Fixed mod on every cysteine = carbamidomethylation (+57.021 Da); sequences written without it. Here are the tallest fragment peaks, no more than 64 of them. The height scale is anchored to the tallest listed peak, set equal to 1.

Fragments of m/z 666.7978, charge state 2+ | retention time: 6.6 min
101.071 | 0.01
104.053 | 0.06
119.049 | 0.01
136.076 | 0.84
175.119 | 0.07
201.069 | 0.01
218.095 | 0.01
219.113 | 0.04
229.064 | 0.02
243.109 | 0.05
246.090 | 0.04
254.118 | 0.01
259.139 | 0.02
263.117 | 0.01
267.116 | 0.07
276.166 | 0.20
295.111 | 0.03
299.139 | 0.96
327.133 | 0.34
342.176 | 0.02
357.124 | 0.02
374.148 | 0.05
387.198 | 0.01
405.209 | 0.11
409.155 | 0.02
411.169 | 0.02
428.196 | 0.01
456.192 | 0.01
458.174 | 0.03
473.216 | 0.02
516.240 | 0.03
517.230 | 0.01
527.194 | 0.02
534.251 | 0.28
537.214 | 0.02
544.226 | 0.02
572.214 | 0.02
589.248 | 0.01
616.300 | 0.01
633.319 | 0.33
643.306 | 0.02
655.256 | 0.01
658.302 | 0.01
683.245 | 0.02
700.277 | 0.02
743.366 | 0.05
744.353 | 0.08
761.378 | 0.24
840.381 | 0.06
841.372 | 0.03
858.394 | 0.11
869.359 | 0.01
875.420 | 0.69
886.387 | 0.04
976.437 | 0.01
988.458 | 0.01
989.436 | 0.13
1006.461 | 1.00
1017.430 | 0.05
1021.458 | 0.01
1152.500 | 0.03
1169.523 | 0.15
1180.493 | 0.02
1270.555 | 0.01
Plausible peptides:
  YYMNQVEETR (99%)
Modifications: none
Calculated mass: 1331.5816 Da
Mass error: -0.4 ppm
Explained intensity: 92%
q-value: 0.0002
Observed mass: 1331.581 Da
Order not shown by the fragments: none
Fragment ions: {"y8": 1006.461, "a2": 299.139, "immonium Y": 136.076, "y7": 875.420, "b2": 327.133, "y5": 633.319, "y4": 534.251, "y6": 761.378, "y2": 276.166, "y9": 1169.523, "y8-NH3": 989.436, "y3": 405.209, "y7-NH3": 858.394, "y6-NH3": 744.353, "int. YM-CO": 267.116, "y1": 175.119, "immonium M": 104.053, "int. MNQ": 374.148, "y6-H2O": 743.366, "int. NQ": 243.109, "int. MN": 246.090, "y9-NH3": 1152.500, "y4-H2O": 516.240, "int. YM": 295.111, "b3": 458.174, "b4": 572.214, "int. YMN": 409.155, "b5": 700.277, "b5-NH3": 683.245, "y2-NH3": 259.139, "int. MNQV": 473.216, "int. NQV": 342.176, "int. YMNQ": 537.214, "immonium Q": 101.071, "y8-H2O": 988.458, "y3-H2O": 387.198, "int. MN-CO": 218.095}

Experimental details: Enzyme used for proteolysis: trypsin. Which instrument? Orbitrap Fusion Lumos.